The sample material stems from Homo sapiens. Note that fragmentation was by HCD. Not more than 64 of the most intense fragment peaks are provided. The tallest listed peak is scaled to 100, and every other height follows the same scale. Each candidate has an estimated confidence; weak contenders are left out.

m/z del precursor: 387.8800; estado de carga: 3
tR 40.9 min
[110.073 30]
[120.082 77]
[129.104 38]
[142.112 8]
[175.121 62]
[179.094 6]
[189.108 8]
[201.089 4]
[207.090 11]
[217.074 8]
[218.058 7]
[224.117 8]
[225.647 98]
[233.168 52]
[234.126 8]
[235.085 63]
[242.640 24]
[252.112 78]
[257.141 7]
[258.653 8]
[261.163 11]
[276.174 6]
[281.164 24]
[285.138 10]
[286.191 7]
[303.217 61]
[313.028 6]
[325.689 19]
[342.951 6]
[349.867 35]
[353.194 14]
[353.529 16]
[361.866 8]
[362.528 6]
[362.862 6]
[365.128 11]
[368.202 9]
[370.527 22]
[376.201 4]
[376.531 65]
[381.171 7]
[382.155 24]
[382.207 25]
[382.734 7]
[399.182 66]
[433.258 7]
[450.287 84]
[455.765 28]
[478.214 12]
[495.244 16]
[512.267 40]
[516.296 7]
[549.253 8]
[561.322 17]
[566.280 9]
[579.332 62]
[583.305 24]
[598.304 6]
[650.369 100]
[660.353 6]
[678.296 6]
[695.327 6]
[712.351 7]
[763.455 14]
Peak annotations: 110.073 [Imm-H]; 120.082 [Imm-F]; 175.121 [y1]; 201.089 [int. AE]; 224.117 [a2]; 225.647 [y3 2+]; 233.168 [int. FI-CO]; 235.085 [b2-NH3]; 252.112 [b2]; 257.141 [int. HF-CO]; 261.163 [int. FI]; 276.174 [int. FK]; 281.164 [y4-H2O 2+]; 285.138 [int. HF]; 286.191 [y2-NH3]; 303.217 [y2]; 325.689 [y5 2+]; 349.867 [y8 3+]; 381.171 [b3-H2O]; 382.155 [b3-NH3]; 382.207 [prec-NH3 3+]; 399.182 [b3]; 433.258 [y3-NH3]; 450.287 [y3]; 455.765 [y7 2+]; 495.244 [b4-NH3]; 512.267 [b4]; 561.322 [y4-H2O]; 566.280 [b5-NH3]; 579.332 [y4]; 583.305 [b5]; 650.369 [y5]; 695.327 [b6-NH3]; 712.351 [b6]; 763.455 [y6]
Best candidate: NHFIAEFKR, probability 99%
Modifications: none
Calculated monoisotopic mass: 1160.6091 Da
Precursor mass error: +7.8 ppm
Source protein: Heat shock cognate 71 kDa protein (HSPA8, P11142)
Protein positions: 239-247
Protein's organism: Homo sapiens